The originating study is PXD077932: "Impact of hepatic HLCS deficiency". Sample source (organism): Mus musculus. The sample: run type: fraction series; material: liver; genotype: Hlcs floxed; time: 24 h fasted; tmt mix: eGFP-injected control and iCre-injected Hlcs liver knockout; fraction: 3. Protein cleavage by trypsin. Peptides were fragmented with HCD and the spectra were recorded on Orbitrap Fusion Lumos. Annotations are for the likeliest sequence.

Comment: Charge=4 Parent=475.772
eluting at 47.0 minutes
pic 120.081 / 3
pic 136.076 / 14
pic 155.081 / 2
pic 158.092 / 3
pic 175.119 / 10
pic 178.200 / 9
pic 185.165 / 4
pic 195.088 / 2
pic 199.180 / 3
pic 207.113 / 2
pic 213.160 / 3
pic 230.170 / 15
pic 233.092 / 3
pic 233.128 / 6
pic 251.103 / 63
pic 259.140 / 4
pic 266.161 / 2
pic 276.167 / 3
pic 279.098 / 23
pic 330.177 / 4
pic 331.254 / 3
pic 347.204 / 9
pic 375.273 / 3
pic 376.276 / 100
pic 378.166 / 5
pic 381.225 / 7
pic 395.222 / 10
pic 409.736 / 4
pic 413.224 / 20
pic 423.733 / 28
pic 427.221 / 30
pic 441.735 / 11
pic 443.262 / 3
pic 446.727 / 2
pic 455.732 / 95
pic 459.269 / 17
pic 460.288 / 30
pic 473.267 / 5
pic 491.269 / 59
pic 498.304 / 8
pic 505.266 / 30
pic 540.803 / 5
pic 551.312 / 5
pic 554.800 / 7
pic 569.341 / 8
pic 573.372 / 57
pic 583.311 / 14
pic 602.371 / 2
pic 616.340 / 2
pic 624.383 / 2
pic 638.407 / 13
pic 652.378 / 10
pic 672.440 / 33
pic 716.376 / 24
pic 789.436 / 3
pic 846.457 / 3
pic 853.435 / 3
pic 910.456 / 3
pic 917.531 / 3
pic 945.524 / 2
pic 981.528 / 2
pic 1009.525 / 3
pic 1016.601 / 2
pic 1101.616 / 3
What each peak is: 376.276 [y1] | 638.407 [y3] | 498.304 [b4] | 569.341 [b5] | 716.376 [b6] | 853.435 [b7] | 427.221 [b7++] | 910.456 [b8] | 455.732 [b8++] | 1009.525 [b9] | 505.266 [b9++] | 554.800 [b10++] | 583.311 [b11++] | 276.167 [b5-H2O++] | 652.378 [b6-CH4SO] | 789.436 [b7-CH4SO] | 846.457 [b8-CH4SO] | 446.727 [b8-H2O++] | 945.524 [b9-CH4SO] | 1101.616 [b11-CH4SO] | 981.528 [a9] | 155.081 [internal GP] | 195.088 [internal HG] | 136.076 [imm Y] | 230.170 [intact tag]
Proposed peptides:
* IRIDAM(+15.99)HGVVGPYVK(+229.16) (0.99)
Mods: oxidation on M6 and a TMT 6/10/11-plex tag on K15
Theoretical neutral mass: 1899.0603 Da
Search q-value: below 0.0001
Protein's organism: Mus musculus